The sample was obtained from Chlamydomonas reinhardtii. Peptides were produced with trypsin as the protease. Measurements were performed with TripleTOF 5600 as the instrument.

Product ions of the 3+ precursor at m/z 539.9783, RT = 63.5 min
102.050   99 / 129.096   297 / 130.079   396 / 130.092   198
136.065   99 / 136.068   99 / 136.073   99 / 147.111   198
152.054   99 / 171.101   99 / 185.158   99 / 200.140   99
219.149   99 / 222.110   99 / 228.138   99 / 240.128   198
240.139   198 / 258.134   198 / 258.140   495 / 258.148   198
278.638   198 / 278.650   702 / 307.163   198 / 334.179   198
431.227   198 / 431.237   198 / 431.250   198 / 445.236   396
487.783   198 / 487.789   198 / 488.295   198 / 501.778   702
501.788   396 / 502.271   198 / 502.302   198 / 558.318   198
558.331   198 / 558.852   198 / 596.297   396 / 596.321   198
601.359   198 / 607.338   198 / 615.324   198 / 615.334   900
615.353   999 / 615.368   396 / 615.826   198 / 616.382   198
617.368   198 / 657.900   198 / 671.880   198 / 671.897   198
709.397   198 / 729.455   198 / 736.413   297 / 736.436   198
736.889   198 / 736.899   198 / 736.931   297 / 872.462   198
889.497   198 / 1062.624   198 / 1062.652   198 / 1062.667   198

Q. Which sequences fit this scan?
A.
1. RRQDGIYIINLEK | confident

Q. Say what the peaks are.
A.
mz,ion
147.111,y1
729.455,y6
1062.624,y9
278.650,b4²⁺
307.163,b5²⁺
445.236,b7²⁺
501.778,b8²⁺
558.318,b9²⁺
615.334,b10²⁺
671.880,b11²⁺
736.413,b12²⁺
258.148,y2-H2O
596.297,b5-NH3
136.073,immonium Y

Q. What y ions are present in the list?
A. y1, y6 and y9.

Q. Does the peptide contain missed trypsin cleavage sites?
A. Uncut after R1 and R2; total 2.

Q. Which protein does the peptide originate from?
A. Small ribosomal subunit protein uS2 (CHLREDRAFT_126059, A8IB25), residues 36 to 48.